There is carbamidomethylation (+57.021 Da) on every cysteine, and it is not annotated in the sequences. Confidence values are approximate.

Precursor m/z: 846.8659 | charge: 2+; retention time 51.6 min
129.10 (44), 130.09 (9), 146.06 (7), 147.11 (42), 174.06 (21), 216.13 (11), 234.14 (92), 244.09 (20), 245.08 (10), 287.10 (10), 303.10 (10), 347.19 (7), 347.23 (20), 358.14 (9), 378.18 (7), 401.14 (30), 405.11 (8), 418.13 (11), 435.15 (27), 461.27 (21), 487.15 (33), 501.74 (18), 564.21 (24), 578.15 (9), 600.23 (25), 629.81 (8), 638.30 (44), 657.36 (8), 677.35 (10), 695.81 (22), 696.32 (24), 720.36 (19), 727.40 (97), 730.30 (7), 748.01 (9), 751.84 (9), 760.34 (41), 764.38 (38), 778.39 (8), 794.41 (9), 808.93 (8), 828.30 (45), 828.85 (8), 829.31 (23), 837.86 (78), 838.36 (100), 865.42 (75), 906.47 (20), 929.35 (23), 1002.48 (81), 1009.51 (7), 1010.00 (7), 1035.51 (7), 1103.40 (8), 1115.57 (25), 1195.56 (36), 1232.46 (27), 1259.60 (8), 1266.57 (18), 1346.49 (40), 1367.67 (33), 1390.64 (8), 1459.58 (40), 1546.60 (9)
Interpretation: (+42.01)-MEDCLHTSSENLSK [very high]
PTMs: acetylation on the N-terminus
Monoisotopic mass: 1691.7131 Da
Error: +2.5 ppm
Protein: Uncharacterized protein KIAA1958 (KIAA1958, Q8N8K9)
Residues whose order the peaks leave open: none
Annotation: y1 at 147.11; y2 at 234.14; y3 at 347.23; y4 at 461.27; y6 at 677.35; y7 at 764.38; y8 at 865.42; y9 at 1002.48; y9^2 at 501.74; y10 at 1115.57; y11^2 at 638.30; y12^2 at 695.81; y13^2 at 760.34; b1 at 174.06; b2 at 303.10; b3 at 418.13; b4 at 578.15; b6 at 828.30; b7 at 929.35; b9 at 1103.40; b10 at 1232.46; b11 at 1346.49; b12 at 1459.58; b12^2 at 730.30; b13 at 1546.60; y1-18 at 129.10; y1-17 at 130.09; y2-18 at 216.13; a1 at 146.06; precursor-18^2 at 837.86; precursor-17^2 at 838.36; EN internal at 244.09; ED internal at 245.08; EDC internal at 405.11; y12^2 isotope at 696.32

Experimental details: Taxon: Homo sapiens. Experimental condition: strain: U2OS; treatment: untreated; time: 0 h; extract: His10-SUMO-2 conjugate purification (denaturing). Peptides were produced with trypsin as the protease. The technique used to fragment the peptides was HCD.